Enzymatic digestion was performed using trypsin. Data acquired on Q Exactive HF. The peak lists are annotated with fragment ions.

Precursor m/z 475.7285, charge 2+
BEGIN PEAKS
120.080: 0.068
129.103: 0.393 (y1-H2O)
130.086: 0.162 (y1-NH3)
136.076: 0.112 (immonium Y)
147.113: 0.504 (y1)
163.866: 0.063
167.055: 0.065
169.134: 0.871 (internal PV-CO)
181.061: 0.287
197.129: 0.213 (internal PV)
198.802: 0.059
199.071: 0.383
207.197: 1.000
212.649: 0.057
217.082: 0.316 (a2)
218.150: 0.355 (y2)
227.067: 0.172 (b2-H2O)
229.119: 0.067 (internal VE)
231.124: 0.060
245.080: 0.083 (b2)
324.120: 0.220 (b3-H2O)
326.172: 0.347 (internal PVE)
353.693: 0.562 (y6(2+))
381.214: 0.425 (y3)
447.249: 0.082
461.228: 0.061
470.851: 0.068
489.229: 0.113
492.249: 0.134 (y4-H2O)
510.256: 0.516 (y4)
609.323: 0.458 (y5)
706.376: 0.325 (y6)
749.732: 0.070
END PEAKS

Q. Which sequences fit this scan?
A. EDPVEYAK, 0.99

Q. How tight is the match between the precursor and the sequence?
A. The m/z calculates to 475.7269, so the error is +3.3 ppm.